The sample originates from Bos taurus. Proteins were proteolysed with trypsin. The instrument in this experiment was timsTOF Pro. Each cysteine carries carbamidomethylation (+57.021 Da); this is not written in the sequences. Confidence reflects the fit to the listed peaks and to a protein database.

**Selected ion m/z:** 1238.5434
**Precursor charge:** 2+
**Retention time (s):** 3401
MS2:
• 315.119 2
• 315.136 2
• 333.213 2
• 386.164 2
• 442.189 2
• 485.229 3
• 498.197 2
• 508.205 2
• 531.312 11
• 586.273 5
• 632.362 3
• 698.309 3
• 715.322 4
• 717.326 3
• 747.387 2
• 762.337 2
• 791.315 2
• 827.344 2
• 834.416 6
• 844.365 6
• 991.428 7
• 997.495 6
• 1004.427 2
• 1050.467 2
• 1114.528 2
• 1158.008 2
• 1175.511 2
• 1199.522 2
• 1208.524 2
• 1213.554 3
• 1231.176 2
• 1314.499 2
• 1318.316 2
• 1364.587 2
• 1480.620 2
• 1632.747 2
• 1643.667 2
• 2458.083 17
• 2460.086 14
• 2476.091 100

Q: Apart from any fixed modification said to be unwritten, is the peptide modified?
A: None.

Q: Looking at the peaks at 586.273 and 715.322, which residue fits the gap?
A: The observed gap, 129.049, agrees with the residue mass of glutamate (E), 129.043.

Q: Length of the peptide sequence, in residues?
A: It has 23 residues.

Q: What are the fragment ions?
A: 333.213 (y(3)), 531.312 (y(5)), 632.362 (y(6)), 747.387 (y(7)), 834.416 (y(8)), 997.495 (y(9)), 1213.554 (y(11)), 1632.747 (y(15)), 315.136 (b(3)), 386.164 (b(4)), 485.229 (b(5)), 586.273 (b(6)), 715.322 (b(7)), 844.365 (b(8)), 991.428 (b(9)), 1364.587 (b(13)), 698.309 (b(7)-17), 827.344 (b(8)-17), 2476.091 (precursor)

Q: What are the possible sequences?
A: ANEAVTEEFNSATDYSDTPTSVK (99%)